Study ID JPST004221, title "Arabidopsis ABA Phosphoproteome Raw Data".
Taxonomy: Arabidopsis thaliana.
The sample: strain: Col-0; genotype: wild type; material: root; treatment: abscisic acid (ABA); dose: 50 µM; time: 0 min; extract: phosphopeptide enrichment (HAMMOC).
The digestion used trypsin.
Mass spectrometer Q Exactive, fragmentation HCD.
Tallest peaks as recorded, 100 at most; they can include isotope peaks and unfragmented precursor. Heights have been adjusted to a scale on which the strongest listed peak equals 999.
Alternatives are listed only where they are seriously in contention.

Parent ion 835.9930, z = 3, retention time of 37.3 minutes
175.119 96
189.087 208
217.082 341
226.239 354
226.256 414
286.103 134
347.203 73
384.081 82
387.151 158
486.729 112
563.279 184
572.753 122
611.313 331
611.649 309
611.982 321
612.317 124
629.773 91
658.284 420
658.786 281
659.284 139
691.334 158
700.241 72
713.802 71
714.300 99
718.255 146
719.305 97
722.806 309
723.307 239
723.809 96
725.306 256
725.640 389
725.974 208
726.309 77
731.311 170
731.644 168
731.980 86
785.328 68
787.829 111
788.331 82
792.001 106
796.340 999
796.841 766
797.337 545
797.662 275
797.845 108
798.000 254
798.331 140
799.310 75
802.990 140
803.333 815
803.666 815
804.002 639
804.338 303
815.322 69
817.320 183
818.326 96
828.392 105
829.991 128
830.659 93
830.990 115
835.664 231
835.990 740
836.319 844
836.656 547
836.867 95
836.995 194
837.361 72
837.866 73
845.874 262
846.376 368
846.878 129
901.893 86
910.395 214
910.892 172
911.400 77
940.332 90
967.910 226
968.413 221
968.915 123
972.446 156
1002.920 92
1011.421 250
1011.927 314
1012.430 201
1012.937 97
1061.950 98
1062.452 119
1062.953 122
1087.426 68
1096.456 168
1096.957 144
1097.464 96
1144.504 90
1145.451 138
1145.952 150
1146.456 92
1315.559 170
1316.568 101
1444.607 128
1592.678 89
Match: SES[Phospho]TSDEVFEGNGDSGHQSEATR
ID confidence: near certain, 99%
Modified residues: phosphorylation on S3; Formula: C95H145N30O48P; Backbone bonds with an ion: 17 of 22; Precursor neutral mass: 2504.957 Da; Order not fixed by the main ion series: S1-E2, G13-D14, S15-G16, S19-E20, A21-T22
What each peak is:
  175.119 y1
  189.087 a2
  217.082 b2
  286.103 b3-H3PO4
  347.203 y3
  384.081 b3
  387.151 b4-H3PO4
  486.729 y9(2+)
  563.279 y5
  572.753 y11(2+)
  629.773 y12(2+)
  658.284 y13(2+)
  658.786 y13(2+) M+1
  659.284 y13(2+) M+2
  691.334 y6
  713.802 y14-H2O(2+)
  714.300 y14-NH3(2+)
  718.255 b7-H3PO4
  722.806 y14(2+)
  723.307 y14(2+) M+1
  723.809 y14(2+) M+2
  787.829 y15-NH3(2+)
  788.331 y15-NH3(2+) M+1
  796.340 y15(2+)
  796.841 y15(2+) M+1
  797.337 y15(2+) M+2
  797.845 y15(2+) M+3
  803.333 precursor-H3PO4(3+)
  803.666 precursor-H3PO4(3+) M+1
  804.002 precursor-H3PO4(3+) M+2
  804.338 precursor-H3PO4(3+) M+3
  817.320 b8-H3PO4
  818.326 b8-H3PO4 M+1
  828.392 y7
  829.991 precursor-H2O(3+)
  835.990 precursor(3+)
  836.319 precursor(3+) M+1
  836.656 precursor(3+) M+2
  836.995 precursor(3+) M+3
  845.874 y16(2+)
  846.376 y16(2+) M+1
  846.878 y16(2+) M+2
  910.395 y17(2+)
  910.892 y17(2+) M+1
  911.400 y17(2+) M+2
  967.910 y18(2+)
  968.413 y18(2+) M+1
  968.915 y18(2+) M+2
  972.446 y9
  1002.920 y19-NH3(2+)
  1011.421 y19(2+)
  1011.927 y19(2+) M+1
  1012.430 y19(2+) M+2
  1012.937 y19(2+) M+3
  1061.950 y20(2+)
  1062.452 y20(2+) M+1
  1062.953 y20(2+) M+2
  1096.456 y21-H3PO4(2+)
  1096.957 y21-H3PO4(2+) M+1
  1097.464 y21-H3PO4(2+) M+2
  1144.504 y11
  1145.451 y21(2+)
  1145.952 y21(2+) M+1
  1146.456 y21(2+) M+2
  1315.559 y13
  1316.568 y13 M+1
  1444.607 y14